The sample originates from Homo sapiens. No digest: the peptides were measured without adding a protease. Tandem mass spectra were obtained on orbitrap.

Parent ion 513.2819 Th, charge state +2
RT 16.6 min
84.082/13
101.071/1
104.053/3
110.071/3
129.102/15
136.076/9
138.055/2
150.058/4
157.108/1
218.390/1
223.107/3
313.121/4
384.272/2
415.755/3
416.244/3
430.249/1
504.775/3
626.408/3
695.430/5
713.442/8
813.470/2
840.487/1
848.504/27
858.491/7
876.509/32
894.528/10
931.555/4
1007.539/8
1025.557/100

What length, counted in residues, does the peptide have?
9 residues.

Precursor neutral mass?
With 1.00728 as the proton mass, (m/z − 1.00728) × 2 = 1024.549 Da.

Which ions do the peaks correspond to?
- 150.058: y1
- 313.121: y2
- 384.272: b3
- 626.408: b6
- 713.442: b7
- 876.509: b8
- 695.430: b7-H2O
- 858.491: b8-H2O
- 848.504: a8
- 1025.557: p
- 84.082: immonium K-NH3
- 104.053: immonium M
- 136.076: immonium Y

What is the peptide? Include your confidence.
- RVKKGGSYM (prob. 0.99)

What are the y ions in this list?
y1 and y2.

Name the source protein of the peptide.
Formylglycine-generating enzyme (SUMF1, Q8NBK3), residues 327 to 335.